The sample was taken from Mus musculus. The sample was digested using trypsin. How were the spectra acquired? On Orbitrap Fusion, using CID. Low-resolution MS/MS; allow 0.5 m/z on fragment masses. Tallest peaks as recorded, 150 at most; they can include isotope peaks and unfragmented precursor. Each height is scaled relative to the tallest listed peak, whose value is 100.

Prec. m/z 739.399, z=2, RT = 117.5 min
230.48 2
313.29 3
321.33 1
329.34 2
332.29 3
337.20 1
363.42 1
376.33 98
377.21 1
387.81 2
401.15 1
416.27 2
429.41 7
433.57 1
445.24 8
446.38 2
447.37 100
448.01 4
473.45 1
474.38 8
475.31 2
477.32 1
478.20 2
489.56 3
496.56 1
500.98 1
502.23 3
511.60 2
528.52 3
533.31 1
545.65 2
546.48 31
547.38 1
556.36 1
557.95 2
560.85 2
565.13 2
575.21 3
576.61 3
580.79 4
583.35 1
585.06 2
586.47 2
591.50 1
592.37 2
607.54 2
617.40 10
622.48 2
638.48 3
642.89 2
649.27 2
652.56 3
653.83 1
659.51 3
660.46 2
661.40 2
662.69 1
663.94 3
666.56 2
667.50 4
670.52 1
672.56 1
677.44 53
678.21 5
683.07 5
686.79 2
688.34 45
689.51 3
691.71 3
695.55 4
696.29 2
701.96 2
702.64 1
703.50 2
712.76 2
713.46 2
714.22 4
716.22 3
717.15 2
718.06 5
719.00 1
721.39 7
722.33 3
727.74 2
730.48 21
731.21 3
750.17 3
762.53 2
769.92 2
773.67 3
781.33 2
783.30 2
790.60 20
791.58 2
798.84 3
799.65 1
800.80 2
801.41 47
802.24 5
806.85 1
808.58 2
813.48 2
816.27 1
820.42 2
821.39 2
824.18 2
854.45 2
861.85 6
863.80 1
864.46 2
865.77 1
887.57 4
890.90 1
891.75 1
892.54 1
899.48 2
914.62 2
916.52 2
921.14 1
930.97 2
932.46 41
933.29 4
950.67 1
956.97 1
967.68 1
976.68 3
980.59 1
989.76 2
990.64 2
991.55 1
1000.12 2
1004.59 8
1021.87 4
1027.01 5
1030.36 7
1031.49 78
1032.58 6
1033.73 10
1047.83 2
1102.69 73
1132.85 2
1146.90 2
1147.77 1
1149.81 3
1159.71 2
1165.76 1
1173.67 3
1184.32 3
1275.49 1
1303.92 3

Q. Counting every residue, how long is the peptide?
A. The peptide has 12 residues.

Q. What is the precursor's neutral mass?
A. M = (m/z − 1.00728) × 2 = 1476.783 Da.

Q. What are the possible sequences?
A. (ac)-AAM(ox)LGDAIMVAK(tmt) [almost certain, 99%]

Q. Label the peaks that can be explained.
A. y2 at 447.37; y1 at 376.33; b10 at 1031.49; b11 at 1102.69; y4 at 677.44; b8 at 801.41; b7 at 688.34; b9 at 932.46; y3 at 546.48; precursor-H2O++ at 730.48; y5 at 790.60; y8 at 1033.73; b6 at 617.40; a5 at 474.38; b4 at 445.24; y2-H2O at 429.41; b10 isotope at 1032.58; b8 isotope at 802.24; b9 isotope at 933.29; b3 at 332.29; y7 at 976.68; b7 isotope at 689.51; y4-H2O at 659.51; y3-H2O at 528.52; b5 at 502.23; b4 isotope at 446.38; y5 isotope at 791.58; y1 isotope at 377.21; y3 isotope at 547.38

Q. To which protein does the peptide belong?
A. Atypical kinase COQ8A, mitochondrial (Coq8a, Q60936), residues 2 to 13.

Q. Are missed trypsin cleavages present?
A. No missed cleavages.

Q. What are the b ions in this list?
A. b3, b4, b5, b6, b7, b8, b9, b10 and b11.